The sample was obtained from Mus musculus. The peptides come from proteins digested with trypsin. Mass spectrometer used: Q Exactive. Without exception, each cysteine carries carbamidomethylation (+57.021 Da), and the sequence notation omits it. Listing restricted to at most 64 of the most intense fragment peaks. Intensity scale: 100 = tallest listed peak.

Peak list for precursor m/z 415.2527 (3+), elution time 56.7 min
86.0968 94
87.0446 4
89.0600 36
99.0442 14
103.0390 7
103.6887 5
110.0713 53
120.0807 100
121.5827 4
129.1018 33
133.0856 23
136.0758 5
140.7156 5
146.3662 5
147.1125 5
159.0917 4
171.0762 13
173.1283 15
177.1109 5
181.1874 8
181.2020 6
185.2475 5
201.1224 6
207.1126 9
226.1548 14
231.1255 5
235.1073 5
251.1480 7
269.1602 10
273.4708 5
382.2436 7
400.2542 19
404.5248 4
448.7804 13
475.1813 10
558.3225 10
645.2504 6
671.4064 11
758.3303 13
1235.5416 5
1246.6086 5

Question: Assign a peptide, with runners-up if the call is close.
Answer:
- FSLPKISAPGVK (prob. 99%)

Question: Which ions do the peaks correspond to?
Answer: Imm-L/I (86.10); Imm-F (120.08); y1-H2O (129.10); y1 (147.11); internal SL-CO (173.13); internal SL (201.12); a2 (207.11); internal PK (226.15); b2 (235.11); y4-H2O (382.24); y4 (400.25); y9^2+ (448.78); y6 (558.32); y7 (671.41)

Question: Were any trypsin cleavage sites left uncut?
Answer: After K5; 1 in total.